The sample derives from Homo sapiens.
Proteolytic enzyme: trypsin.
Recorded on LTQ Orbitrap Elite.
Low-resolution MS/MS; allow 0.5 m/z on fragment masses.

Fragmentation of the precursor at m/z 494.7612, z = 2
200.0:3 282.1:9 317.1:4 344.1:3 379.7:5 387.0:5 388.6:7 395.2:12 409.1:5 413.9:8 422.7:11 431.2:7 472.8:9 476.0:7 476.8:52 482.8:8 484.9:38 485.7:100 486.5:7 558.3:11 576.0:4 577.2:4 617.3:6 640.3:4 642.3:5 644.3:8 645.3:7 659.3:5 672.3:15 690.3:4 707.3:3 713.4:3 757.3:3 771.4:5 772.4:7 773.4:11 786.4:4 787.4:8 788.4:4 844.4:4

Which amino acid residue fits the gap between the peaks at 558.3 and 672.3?
Between the peaks lies a gap of 114.0, matching asparagine (N), for which the residue mass is 114.0.

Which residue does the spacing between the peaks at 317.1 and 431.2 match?
A residue mass of 114.0, that of asparagine (N), matches the observed gap of 114.1.

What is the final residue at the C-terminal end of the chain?
R, that is, arginine.

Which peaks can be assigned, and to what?
282.1 y2+, 317.1 b4+, 395.2 y3+, 422.7 y7++, 431.2 b5+, 485.7 p-H2O++, 558.3 y4+, 672.3 y5+, 690.3 b7-NH3+, 707.3 b7+, 773.4 y6+, 844.4 y7+

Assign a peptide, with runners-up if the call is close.
GSATNYITR(+6), 0.99

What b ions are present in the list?
b4, b5 and b7.

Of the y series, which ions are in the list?
y2, y3, y4, y5, y6 and y7.